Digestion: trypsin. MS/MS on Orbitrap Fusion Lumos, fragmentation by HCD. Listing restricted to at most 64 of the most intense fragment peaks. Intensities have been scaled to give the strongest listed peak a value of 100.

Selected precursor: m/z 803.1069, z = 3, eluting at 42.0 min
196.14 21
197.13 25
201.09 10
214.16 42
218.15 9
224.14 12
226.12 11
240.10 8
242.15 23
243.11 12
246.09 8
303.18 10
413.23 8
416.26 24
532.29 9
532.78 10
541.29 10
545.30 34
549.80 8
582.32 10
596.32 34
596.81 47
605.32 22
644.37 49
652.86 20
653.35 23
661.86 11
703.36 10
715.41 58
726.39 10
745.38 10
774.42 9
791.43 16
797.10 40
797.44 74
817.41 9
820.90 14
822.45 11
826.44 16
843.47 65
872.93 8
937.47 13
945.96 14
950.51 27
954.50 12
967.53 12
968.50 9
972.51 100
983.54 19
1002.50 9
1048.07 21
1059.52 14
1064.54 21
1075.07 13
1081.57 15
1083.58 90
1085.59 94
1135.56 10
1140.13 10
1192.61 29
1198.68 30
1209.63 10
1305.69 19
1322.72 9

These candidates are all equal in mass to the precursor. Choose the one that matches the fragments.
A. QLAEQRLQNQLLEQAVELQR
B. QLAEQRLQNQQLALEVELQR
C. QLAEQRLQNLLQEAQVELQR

A, sequence QLAEQRLQNQLLEQAVELQR.

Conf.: 0.99
Explained peaks: 201.09 int. AE, 214.16 a2+, 224.14 b2-H2O+, 242.15 b2+, 243.11 int. QN, 303.18 y2+, 413.23 y7-H2O++, 416.26 y3+, 532.29 b9-H2O++, 532.78 b9-NH3++, 541.29 b9++, 545.30 y4+, 596.32 b10-H2O++, 596.81 b10-NH3++, 605.32 b10++, 644.37 y5+, 652.86 b11-H2O++, 653.35 b11-NH3++, 661.86 b11++, 715.41 y6+, 726.39 b6+, 797.10 prec-H2O+++, 797.44 prec-NH3+++, 822.45 b7-NH3+, 826.44 y7-NH3+, 843.47 y7+, 950.51 b8-NH3+, 954.50 y8-H2O+, 967.53 b8+, 972.51 y8+, 983.54 y16++, 1048.07 y17++, 1064.54 b9-NH3+, 1075.07 y18-NH3++, 1081.57 b9+, 1083.58 y18++, 1085.59 y9+, 1140.13 y19++, 1192.61 b10-NH3+, 1198.68 y10+, 1209.63 b10+, 1305.69 b11-NH3+, 1322.72 b11+